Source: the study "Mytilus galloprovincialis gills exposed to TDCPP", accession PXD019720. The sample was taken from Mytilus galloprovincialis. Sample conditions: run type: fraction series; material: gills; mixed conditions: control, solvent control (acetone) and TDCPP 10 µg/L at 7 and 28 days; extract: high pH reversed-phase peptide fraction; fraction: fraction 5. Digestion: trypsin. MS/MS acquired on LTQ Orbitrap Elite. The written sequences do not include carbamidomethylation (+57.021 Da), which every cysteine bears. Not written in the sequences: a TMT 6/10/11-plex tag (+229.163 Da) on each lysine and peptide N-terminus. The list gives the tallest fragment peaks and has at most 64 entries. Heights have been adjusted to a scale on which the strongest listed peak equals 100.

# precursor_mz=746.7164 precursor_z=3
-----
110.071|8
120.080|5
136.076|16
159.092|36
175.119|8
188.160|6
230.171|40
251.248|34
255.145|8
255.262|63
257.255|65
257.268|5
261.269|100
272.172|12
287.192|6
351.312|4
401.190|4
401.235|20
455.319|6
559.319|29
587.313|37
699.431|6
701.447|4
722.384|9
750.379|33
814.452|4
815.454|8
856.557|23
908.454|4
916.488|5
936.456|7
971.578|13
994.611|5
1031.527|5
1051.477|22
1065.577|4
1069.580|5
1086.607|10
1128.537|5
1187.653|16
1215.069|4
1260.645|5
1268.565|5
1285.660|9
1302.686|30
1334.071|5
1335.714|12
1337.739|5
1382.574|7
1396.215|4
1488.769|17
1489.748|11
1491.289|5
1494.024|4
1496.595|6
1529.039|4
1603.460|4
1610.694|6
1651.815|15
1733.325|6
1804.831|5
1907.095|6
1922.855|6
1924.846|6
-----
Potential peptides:
#1 GNWYWDTDDNIKPR | 99%
Molecular formula: C96[13C]8H150N24[15N]2O29
Error: +0.1 ppm
Share of listed intensity explained: 49%
Cleavages seen: 11 of 13
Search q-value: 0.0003
From protein: NAD-dependent epimerase/dehydratase domain-containing protein (MGAL_10B057616, A0A8B6HBX5)
Position in protein: 55-68
Protein's organism: Mytilus galloprovincialis
Neutral mass: 2237.127 Da
Order not shown by the fragments: N10-K12
Ions assigned:
230.171: cleaved tag
587.313: b3
159.092: immonium W
750.379: b4
1302.686: y9
559.319: a3
856.557: y5
1051.477: b6
401.235: b2
1488.769: y10
136.076: immonium Y
1187.653: y8
1651.815: y11
971.578: y6
272.172: y2
1086.607: y7
722.384: a4
1285.660: y9-NH3
255.145: y2-NH3
175.119: y1
1382.574: b9
936.456: b5
287.192: b1
455.319: KP internal
1069.580: y7-NH3